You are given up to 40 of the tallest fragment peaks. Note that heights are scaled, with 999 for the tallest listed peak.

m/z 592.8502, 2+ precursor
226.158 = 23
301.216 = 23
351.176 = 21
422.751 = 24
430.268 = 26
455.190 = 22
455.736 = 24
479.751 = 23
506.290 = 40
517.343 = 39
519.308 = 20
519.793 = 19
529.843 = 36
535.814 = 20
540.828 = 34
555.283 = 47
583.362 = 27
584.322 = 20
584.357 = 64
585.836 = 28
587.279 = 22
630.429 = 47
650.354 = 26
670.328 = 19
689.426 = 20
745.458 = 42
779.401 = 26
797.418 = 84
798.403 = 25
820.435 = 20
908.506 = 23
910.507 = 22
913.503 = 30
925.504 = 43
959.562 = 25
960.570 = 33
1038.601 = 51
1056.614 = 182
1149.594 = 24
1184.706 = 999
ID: KPDVDIEKIK
Posterior probability: 0.99
Modifications: none
Chemical formula: C53H93N13O17
Theoretical neutral mass: 1183.6812 Da
Cleavages seen: 8 of 9
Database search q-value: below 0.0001
Residues whose order the peaks leave open: D3-V4
Labelled peaks: 517.343 y4+, 630.429 y5+, 745.458 y6+, 959.562 y8+, 1056.614 y9+, 226.158 b2+, 555.283 b5+, 797.418 b7+, 925.504 b8+, 1038.601 b9+, 650.354 b6-H2O+, 779.401 b7-H2O+, 1184.706 prec+

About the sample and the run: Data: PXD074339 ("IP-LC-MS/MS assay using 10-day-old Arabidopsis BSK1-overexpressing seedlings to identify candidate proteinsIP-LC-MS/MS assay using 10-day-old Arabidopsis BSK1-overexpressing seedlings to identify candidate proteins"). Organism: Arabidopsis thaliana. The sample: material: seedlings; time: 10 days; extract: anti-GFP immunoprecipitation. Proteins were cut into peptides with trypsin. Spectra were recorded on timsTOF Pro using CID fragmentation.